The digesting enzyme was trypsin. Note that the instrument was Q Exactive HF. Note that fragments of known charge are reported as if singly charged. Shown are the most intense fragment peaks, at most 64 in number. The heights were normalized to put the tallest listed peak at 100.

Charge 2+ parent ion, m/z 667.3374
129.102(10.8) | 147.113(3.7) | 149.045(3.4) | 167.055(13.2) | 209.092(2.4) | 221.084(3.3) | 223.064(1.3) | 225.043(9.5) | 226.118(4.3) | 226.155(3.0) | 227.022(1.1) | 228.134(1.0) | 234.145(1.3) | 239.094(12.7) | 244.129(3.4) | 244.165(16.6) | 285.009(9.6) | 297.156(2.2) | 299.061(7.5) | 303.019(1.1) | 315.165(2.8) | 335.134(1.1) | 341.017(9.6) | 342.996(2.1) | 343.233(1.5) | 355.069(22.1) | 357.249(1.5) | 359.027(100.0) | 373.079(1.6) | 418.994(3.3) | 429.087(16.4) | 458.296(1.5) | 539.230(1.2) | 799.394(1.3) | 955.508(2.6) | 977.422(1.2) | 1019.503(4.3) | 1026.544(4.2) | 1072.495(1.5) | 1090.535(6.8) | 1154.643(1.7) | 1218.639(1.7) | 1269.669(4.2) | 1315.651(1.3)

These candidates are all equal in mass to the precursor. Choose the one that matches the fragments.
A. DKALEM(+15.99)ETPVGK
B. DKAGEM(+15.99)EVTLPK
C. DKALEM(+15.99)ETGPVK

DKAGEM(+15.99)EVTLPK, listed as B.

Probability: 99%
Peaks accounted for:
244.165	y2
129.102	y1-H2O
1090.535	y10
1019.503	y9
226.118	b2-H2O
1026.544	y10-CH4SO
147.113	y1
244.129	b2
226.155	y2-H2O
315.165	b3
955.508	y9-CH4SO
297.156	b3-H2O
1154.643	y11-CH4SO
1218.639	y11
458.296	y4
357.249	y3
1072.495	b10-H2O
977.422	b9